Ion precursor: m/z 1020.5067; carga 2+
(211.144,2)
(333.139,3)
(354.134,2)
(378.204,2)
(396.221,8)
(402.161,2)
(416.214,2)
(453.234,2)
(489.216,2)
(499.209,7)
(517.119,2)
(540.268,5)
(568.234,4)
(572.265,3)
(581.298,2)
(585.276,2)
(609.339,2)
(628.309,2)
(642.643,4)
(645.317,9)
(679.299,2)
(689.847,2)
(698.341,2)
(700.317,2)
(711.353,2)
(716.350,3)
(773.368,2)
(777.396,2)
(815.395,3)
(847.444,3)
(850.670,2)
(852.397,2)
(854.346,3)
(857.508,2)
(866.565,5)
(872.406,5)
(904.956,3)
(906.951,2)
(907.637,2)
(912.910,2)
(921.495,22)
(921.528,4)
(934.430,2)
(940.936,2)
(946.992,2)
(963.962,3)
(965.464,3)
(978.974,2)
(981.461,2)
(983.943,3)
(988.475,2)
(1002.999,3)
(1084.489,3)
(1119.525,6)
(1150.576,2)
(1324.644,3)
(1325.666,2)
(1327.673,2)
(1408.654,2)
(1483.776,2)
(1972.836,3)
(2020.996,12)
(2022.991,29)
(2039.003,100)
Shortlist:
- INSVGSSASSTQPLLVHEDV, 0.90
Modifications: none | Molecular formula: C86H142N24O33 | Theoretical neutral mass: 2039.0171 Da | Precursor error: -8.9 ppm | Explained intensity: 25% | Cleavages seen: 7 of 19 | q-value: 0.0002 | Observed mass: 2038.999 Da
Ions assigned:
y4	499.209
y6 +LV	711.353
y8 +PL	921.495
y12	1324.644
y18²⁺	906.951
y19²⁺ +N	963.962
b7	645.317
b8 +A	716.350
b12	1119.525
y13-NH3²⁺	689.847
b4-H2O	396.221
b5-H2O	453.234
b6-H2O	540.268
b8-H2O	698.341
b10-H2O	872.406
int. SSAS	333.139

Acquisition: The sample was sourced from Bos taurus. Digest: trypsin. The mass spectrometer was timsTOF Pro.